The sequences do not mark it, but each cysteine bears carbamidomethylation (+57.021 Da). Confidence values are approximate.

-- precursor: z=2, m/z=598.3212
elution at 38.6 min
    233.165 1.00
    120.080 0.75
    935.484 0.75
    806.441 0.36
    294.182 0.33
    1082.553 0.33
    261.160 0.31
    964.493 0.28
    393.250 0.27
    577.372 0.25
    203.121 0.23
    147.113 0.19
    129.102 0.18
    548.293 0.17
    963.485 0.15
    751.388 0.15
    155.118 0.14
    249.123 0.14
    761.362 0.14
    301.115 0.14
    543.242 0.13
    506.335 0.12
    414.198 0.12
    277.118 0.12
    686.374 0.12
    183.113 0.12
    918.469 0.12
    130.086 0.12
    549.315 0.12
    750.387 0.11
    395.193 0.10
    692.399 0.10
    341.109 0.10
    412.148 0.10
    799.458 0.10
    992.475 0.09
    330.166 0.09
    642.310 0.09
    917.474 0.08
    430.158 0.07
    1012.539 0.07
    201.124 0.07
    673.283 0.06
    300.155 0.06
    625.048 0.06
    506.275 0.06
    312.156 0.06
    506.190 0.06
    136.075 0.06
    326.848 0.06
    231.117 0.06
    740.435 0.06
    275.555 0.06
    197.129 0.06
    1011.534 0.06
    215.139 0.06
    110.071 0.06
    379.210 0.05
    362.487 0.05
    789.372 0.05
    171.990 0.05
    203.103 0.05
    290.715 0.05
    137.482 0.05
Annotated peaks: 233.165 is a2, 120.080 is imm F, 935.484 is y8, 806.441 is y7, 294.182 is y2, 1082.553 is y9, 261.160 is b2, 393.250 is y3, 577.372 is y5, 147.113 is y1, 129.102 is y1-H2O, 249.123 is internal FE-CO, 301.115 is internal NDA, 506.335 is y4, 414.198 is internal NDAL, 277.118 is internal FE, 130.086 is y1-NH3, 692.399 is y6, 917.474 is y8-H2O, 430.158 is internal ENDA, 673.283 is b6-NH3, 300.155 is internal DAL, 506.190 is internal FEND
Shortlist:
1) LFENDALVFK, 99%
Elemental formula: C57H86N12O16 | Theoretical neutral mass: 1194.6285 Da | Error: -0.5 ppm | Intensity explained: 61% | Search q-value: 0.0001 | Neutral mass: 1194.628 Da | Order taken from the database: none

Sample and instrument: The sample material stems from Flavobacterium johnsoniae UW101. The sample: strain: UW101; extract: SDS-PAGE gel bands, trypsin digest. The peptides come from proteins digested with trypsin. Measured on Orbitrap Fusion Lumos.